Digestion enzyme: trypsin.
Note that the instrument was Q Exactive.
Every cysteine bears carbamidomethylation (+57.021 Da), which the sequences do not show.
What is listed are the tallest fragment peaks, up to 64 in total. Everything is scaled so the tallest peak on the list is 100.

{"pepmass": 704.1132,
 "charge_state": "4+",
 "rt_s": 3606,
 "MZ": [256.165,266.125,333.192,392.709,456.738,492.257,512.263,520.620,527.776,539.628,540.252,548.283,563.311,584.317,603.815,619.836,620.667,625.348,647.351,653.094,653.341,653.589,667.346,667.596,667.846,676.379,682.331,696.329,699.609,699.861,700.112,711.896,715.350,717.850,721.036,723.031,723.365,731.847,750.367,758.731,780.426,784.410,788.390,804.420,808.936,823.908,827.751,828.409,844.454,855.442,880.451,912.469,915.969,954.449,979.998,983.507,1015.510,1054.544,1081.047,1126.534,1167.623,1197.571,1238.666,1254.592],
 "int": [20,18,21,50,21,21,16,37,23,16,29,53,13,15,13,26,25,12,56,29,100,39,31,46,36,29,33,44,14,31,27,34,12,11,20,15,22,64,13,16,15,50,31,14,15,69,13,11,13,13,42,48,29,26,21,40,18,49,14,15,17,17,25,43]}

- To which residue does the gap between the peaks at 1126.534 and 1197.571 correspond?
  They sit 71.037 apart, and that matches alanine (A) (residue mass 71.037).

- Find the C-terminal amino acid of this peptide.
  The residue is lysine (K).

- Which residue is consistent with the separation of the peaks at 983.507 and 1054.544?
  The spacing of 71.037 matches alanine (A), whose residue mass is 71.037.

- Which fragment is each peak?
  256.17 int. AIA, 266.13 int. AGH, 333.19 y2, 392.71 y6++, 456.74 y8++, 492.26 y9++, 512.26 a5, 520.62 y15+++, 527.78 y10++, 539.63 y16+++, 540.25 b5, 548.28 y4, 563.31 y17+++, 584.32 y11++, 619.84 y12++, 620.67 y19+++, 625.35 a6, 647.35 y5, 653.09 y25++++, 653.34 b6, 667.35 y26++++, 667.60 y26++++ 13C, 667.85 y26++++ 13C2, 676.38 y13++, 696.33 b13++, 699.61 prec-H2O++++, 699.86 prec-NH3++++, 700.11 prec-NH3++++ 13C, 711.90 y14++, 721.04 y21+++, 723.03 b22+++, 723.37 b22+++ 13C, 731.85 b14++, 750.37 int. PTHIWD, 758.73 y22+++, 780.43 y15++, 784.41 y6, 788.39 b15++, 804.42 y23+++, 808.94 y16++, 823.91 b16++, 827.75 b25+++, 844.45 y17++, 855.44 y7, 880.45 b17++, 912.47 y8, 915.97 b18++, 954.45 b8, 980.00 b20++, 983.51 y9, 1015.51 b21++, 1054.54 y10, 1081.05 y21++, 1126.53 b10, 1167.62 y11, 1197.57 b11, 1238.67 y12, 1254.59 b12

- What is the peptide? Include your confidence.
  FGPTHIWDTAAGHAIAIAAGAHVTNWK (firm, 99%)